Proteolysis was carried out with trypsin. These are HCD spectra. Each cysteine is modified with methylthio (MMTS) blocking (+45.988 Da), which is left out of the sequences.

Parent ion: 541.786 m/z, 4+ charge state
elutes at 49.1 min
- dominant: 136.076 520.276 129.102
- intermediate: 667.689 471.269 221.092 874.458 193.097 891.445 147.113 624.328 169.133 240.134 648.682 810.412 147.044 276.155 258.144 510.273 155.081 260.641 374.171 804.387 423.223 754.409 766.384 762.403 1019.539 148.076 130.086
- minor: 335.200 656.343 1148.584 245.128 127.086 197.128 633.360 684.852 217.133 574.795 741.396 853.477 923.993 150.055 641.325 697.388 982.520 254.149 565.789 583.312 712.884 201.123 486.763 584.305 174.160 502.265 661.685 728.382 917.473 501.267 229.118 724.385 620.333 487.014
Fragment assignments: GP-CO internal 127.086, y1-H2O 129.102, y1-NH3 130.086, Imm-Y 136.076, y1 147.113, GP internal 155.081, PV-CO internal 169.133, a2 193.097, PV internal 197.128, SI internal 201.123, PF-CO internal 217.133, b2 221.092, VE internal 229.118, PF internal 245.128, GPV internal 254.149, y2-H2O 258.144, y4++ 260.641, y2 276.155, PFE internal 374.171, y3 423.223, y17++++ 486.763, y17++++ iso1 487.014, y8-H2O++ 501.267, y4-H2O 502.265, y8++ 510.273, y4 520.276, y9-H2O++ 565.789, y9++ 574.795, y15+++ 583.312, PVKGDS internal 584.305, y10++ 624.328, y5 633.360, y17+++ 648.682, y18+++ 667.689, y12++ 724.385, y6 762.403, b14++ 766.384, b8 804.387, y14++ 810.412, y15++ 874.458, y7 891.445, b9 917.473, y16++ 923.993, y8 1019.539, y9 1148.584
Putative IDs:
* YGPVKGDSIVEKEEIPFEK: secure
PTMs: none | Calculated mass: 2163.1100 Da | Matched intensity: 83% | Bonds covered: 17 of 18 | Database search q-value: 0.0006 | Residues the ladder does not order: G6-D7